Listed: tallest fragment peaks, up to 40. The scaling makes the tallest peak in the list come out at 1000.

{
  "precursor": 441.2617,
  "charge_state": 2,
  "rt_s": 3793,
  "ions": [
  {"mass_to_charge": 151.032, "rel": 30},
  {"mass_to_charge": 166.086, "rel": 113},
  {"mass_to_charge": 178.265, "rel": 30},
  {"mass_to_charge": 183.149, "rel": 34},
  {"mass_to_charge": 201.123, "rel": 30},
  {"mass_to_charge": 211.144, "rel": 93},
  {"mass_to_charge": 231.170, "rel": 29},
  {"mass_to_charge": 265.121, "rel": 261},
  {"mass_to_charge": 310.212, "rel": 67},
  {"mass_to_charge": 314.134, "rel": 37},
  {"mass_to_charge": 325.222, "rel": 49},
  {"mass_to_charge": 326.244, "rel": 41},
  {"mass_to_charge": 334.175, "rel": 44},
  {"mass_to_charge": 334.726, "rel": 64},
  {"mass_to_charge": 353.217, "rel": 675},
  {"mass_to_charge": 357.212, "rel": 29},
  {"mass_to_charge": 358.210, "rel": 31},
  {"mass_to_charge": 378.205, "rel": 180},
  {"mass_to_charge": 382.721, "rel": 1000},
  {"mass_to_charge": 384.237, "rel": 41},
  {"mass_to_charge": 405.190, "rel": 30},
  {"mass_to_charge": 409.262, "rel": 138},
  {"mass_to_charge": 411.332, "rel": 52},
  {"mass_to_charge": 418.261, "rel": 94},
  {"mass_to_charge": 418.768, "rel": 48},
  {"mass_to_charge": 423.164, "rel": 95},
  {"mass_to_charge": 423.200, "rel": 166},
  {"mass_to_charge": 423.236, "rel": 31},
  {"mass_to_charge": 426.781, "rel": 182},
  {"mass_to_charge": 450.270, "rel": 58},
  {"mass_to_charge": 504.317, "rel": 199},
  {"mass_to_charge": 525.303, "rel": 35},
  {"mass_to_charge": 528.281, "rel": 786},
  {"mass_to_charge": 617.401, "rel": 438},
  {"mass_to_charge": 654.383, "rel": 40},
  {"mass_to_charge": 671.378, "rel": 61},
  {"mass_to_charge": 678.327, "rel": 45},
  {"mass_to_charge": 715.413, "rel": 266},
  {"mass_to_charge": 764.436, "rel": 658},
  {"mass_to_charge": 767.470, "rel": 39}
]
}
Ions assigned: 265.121 y2, 378.205 y3, 671.378 y6, 211.144 b2, 504.317 b5, 617.401 b6, 764.436 b7, 201.123 y2-CH4SO, 183.149 a2, 409.262 prec-CH4SO 2+, 310.212 int(PVI)
Top candidate: IPPPVIM(ox)V - very high
Mods: oxidation on M7 | Error: -0.4 ppm | Backbone bonds with an ion: 4 of 7 | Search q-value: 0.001 | Neutral mass: 880.509 Da | Residues the ladder does not order: I1-P2, P3-V5

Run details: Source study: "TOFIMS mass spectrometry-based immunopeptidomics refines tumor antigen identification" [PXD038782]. Sample species: Homo sapiens. Sample conditions: extract: HLA ligand immunoaffinity purification; method: Orbitrap Fusion Lumos DDA. Digestion: none; peptides measured without protease treatment. Fragmentation = CID.